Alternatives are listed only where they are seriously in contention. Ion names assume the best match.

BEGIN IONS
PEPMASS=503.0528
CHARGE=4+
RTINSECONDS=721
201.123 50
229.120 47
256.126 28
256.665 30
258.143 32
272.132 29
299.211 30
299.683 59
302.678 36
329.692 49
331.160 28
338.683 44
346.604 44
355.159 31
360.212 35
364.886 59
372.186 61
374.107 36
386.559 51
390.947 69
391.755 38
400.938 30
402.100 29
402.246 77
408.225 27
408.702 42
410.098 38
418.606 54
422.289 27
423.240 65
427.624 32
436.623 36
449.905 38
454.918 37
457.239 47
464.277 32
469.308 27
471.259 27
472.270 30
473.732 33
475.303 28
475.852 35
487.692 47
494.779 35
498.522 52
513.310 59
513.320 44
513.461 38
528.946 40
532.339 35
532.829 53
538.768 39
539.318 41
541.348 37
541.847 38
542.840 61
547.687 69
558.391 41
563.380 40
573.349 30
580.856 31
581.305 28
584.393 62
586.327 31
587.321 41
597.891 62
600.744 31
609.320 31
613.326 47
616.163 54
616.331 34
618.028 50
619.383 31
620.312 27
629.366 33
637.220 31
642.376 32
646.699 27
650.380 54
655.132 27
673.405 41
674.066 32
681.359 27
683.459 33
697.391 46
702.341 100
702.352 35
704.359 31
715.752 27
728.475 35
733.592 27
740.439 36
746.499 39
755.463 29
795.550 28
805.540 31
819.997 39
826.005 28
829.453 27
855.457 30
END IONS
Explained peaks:
y4 372.19
y6 587.32
y7 702.34
b2 272.13
b4 513.31
b9²⁺ 541.35
b10²⁺ 597.89
b11³⁺ 436.62
b13²⁺ 755.46
y4-NH3 355.16
y14-NH3²⁺ 740.44
b9-H2O²⁺ 532.34
b9-NH3²⁺ 532.83
b9²⁺+i 541.85
Candidate sequences:
* RDLKVVKKNILDSKPAAN (high)
PTMs: none | Elemental formula: C88H157N27O26 | Calculated mass: 2008.1793 Da | Precursor error: +1.4 ppm | Intensity explained: 16% | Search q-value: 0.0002 | Order taken from the database: R1-D2, L3-K4, V5-N9, P15-N18

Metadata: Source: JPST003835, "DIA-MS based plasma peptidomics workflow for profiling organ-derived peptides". The sample is from Mus musculus. Experimental condition: material: kidney; extract: endogenous peptide extract. The workflow contained no protease digestion step. Note that the instrument was timsTOF HT.